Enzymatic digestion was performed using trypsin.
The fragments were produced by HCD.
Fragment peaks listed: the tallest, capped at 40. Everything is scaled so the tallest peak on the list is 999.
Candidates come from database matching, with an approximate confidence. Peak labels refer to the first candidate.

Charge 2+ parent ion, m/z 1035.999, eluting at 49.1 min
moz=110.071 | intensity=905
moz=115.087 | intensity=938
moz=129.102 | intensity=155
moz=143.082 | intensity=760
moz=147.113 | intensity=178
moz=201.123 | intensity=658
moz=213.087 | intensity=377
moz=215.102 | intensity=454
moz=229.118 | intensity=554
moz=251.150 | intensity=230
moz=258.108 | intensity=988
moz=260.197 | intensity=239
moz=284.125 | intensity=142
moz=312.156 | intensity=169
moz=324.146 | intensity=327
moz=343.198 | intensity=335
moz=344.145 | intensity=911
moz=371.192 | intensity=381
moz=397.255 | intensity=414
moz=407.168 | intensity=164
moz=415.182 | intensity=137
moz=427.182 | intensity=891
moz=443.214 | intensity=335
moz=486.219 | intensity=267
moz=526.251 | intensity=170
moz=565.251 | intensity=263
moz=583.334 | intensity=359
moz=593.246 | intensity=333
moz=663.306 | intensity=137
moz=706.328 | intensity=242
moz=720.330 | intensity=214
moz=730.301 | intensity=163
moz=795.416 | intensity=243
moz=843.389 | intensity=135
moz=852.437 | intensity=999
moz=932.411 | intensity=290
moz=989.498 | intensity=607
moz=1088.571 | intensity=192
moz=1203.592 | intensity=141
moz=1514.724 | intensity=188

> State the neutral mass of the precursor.
Computed: 2069.983 Da. Method: (m/z − 1.00728) × 2.

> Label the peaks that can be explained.
147.113 y1+; 260.197 y2+; 397.255 y3+; 583.334 y4+; 795.416 y6+; 852.437 y7+; 989.498 y8+; 1088.571 y9+; 1203.592 y10+; 143.082 b1+; 258.108 b2+; 371.192 b3+; 486.219 b4+; 129.102 y1-H2O+; 115.087 a1+; 343.198 a3+; 201.123 int. DI-CO; 213.087 int. PD; 215.102 int. DV; 229.118 int. DI; 251.150 int. HL; 284.125 int. DAP; 312.156 int. PDV; 324.146 int. WH; 344.145 int. DID; 407.168 int. HGPD; 415.182 int. DIDA; 427.182 int. PDVD; 526.251 int. PDVDV; 663.306 int. PDVDVH; 110.071 immonium H

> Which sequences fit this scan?
- (carb)-VDIDAPDVDVHGPDWHLK | 99%

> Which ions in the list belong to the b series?
b1, b2, b3 and b4.